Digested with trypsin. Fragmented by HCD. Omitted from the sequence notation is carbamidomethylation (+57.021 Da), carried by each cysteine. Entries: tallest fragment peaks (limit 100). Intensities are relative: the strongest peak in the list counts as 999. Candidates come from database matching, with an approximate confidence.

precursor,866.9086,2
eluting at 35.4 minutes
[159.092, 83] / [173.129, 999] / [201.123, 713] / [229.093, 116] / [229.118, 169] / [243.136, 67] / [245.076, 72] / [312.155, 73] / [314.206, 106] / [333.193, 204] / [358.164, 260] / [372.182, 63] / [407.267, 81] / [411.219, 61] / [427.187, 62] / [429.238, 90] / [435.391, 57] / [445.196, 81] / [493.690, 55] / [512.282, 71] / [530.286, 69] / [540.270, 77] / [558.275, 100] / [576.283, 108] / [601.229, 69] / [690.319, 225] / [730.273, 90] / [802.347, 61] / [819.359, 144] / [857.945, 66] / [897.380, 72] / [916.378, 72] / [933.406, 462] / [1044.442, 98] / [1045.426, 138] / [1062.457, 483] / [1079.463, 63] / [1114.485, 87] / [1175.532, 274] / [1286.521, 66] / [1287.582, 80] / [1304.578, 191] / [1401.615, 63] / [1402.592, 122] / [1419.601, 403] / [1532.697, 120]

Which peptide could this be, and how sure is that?
SLLDELENENNEWK
Match confidence: very high

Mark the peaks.
W immonium (159.092), a2+ (173.129), b2+ (201.123), internal NN (229.093), internal LD (229.118), internal EL (243.136), internal DE (245.076), b3+ (314.206), y2+ (333.193), b4-H2O+ (411.219), b4+ (429.238), a5+ (530.286), b5-H2O+ (540.270), b5+ (558.275), y4+ (576.283), y5+ (690.319), y6-NH3+ (802.347), y6+ (819.359), y7-NH3+ (916.378), y7+ (933.406), y8-H2O+ (1044.442), y8-NH3+ (1045.426), y8+ (1062.457), y9+ (1175.532), y10+ (1304.578), y11-H2O+ (1401.615), y11-NH3+ (1402.592), y11+ (1419.601), y12+ (1532.697)